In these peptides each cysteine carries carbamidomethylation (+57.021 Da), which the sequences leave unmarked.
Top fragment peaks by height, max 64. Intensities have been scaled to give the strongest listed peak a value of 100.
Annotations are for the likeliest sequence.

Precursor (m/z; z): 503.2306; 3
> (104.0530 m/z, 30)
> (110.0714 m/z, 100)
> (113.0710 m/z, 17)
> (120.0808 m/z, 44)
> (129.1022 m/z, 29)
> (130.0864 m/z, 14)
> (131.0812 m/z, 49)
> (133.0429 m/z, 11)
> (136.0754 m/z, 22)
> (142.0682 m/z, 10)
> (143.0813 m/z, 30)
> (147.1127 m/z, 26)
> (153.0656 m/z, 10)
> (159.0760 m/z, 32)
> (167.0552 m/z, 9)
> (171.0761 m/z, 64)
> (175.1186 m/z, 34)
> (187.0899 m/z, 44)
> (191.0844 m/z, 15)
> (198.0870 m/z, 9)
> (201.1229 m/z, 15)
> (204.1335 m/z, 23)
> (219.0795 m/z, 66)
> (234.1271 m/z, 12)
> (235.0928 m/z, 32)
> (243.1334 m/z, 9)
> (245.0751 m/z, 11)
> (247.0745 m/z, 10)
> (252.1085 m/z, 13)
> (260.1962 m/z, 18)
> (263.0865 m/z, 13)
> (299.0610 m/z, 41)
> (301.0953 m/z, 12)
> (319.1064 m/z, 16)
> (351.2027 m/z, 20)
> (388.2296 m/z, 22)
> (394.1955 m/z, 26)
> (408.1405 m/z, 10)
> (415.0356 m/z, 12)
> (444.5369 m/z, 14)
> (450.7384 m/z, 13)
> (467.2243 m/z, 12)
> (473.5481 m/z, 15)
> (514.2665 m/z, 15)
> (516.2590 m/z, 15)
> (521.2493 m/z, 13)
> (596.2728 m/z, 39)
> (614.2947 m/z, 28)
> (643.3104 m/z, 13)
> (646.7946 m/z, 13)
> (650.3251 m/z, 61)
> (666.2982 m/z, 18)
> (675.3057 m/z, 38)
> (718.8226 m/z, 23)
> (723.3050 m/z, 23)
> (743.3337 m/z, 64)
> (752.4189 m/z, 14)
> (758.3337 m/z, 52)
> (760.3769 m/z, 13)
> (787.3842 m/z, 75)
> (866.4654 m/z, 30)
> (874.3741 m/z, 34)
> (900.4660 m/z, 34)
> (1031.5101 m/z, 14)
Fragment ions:
y1: 175.12
y3: 388.23
y5: 650.33
y6: 787.38
y6^2+: 394.20
y7: 900.47
y7^2+: 450.74
y8: 1031.51
y8^2+: 516.26
y9^2+: 596.27
y10^2+: 646.79
y11^2+: 675.31
y12^2+: 718.82
b2: 159.08
y11-H2O^2+: 666.30
b3-H2O: 198.09
a2: 131.08
int GTC-H2O: 301.10
int GTC: 319.11
imm. M: 104.05
imm. H: 110.07
imm. F: 120.08
imm. C(cam): 133.04
Ranking:
1) ASGTCMLHFDNVR [99%]
Elemental formula: C62H98N20O20S2; Share of listed intensity explained: 44%; Bonds covered: 10 of 12; Observed mass: 1506.670 Da; Order not shown by the fragments: F9-D10, N11-V12
Probably co-isolated: DMDEYFGK (2+), giving y1 147.11, y2 204.13, b2 247.07, y3 351.20, y4 514.27, y5 643.31, y6 758.33

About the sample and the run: Sample conditions: material: salivary glands (mature females); extract: soluble protein, trypsin digest. Proteolysis: trypsin. Measured on Q Exactive Plus.